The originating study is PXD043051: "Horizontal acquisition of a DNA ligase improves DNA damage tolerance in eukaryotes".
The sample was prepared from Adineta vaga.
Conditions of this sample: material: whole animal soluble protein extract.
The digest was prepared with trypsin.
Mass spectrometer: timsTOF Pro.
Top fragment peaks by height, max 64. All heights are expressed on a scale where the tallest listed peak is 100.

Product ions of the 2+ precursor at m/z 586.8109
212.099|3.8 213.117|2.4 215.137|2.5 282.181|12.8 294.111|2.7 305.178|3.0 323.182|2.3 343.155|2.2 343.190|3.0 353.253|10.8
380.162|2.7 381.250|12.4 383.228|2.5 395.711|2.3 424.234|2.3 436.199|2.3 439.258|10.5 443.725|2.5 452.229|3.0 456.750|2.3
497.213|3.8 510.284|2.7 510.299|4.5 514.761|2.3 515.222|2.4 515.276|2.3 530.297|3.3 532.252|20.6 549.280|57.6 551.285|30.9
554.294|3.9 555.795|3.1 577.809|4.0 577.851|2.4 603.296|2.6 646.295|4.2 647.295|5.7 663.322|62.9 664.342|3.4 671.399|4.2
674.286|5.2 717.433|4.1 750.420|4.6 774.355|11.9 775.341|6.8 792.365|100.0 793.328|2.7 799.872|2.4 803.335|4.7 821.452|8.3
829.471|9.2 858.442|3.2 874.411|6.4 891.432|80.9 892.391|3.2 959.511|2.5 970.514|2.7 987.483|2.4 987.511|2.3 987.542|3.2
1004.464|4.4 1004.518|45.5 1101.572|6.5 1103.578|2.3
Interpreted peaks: none made
Interpretation: no peptide assigned
Neutral mass: 1171.607 Da